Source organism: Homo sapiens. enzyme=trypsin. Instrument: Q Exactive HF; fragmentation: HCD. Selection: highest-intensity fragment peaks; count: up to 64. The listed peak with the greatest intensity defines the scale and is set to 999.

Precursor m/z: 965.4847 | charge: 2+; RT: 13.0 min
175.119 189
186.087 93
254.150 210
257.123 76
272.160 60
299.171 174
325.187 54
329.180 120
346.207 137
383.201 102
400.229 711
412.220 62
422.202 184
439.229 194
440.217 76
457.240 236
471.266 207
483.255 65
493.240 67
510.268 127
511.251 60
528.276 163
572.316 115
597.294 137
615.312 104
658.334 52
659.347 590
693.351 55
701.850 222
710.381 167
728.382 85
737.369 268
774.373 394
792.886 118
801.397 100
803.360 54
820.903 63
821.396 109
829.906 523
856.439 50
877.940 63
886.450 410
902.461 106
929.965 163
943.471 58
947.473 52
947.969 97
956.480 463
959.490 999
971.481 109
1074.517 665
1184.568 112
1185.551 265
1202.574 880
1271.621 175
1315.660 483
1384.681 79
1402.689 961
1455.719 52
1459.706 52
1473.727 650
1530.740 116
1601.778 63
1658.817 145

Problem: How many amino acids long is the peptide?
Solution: Length: 19 residues.

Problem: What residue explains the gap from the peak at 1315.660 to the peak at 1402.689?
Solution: The difference is 87.029, which corresponds to serine (S), residue mass 87.032.

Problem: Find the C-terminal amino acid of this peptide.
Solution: Residue: arginine (R).

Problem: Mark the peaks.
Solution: 175.119 is y_1; 400.229 is y_3; 471.266 is y_4; 572.316 is y_5; 659.347 is y_6; 774.373 is y_7; 902.461 is y_8; 959.490 is y_9; 1074.517 is y_10; 1202.574 is y_11; 1315.660 is y_12; 658.334 is y_12^2+; 1402.689 is y_13; 701.850 is y_13^2+; 1473.727 is y_14; 737.369 is y_14^2+; 1601.778 is y_15; 801.397 is y_15^2+; 1658.817 is y_16; 829.906 is y_16^2+; 886.450 is y_17^2+; 929.965 is y_18^2+; 272.160 is b_3; 329.180 is b_4; 457.240 is b_5; 528.276 is b_6; 615.312 is b_7; 971.481 is b_10; 1271.621 is b_13; 1459.706 is b_15; 1530.740 is b_16; 383.201 is y_3-NH3; 1184.568 is y_11-H2O; 1185.551 is y_11-NH3; 1384.681 is y_13-H2O; 1455.719 is y_14-H2O; 792.886 is y_15-NH3^2+; 820.903 is y_16-H2O^2+; 821.396 is y_16-NH3^2+; 877.940 is y_17-NH3^2+; 254.150 is b_3-H2O; 439.229 is b_5-H2O; 440.217 is b_5-NH3; 510.268 is b_6-H2O; 511.251 is b_6-NH3; 597.294 is b_7-H2O; 710.381 is b_8-H2O; 956.480 is parent-H2O^2+; 186.087 is GQ internal; 257.123 is GQA internal; 299.171 is LGQ internal

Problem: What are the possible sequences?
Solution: ASLGQASIQN[+0.9840]GKDSTAPQR - near certain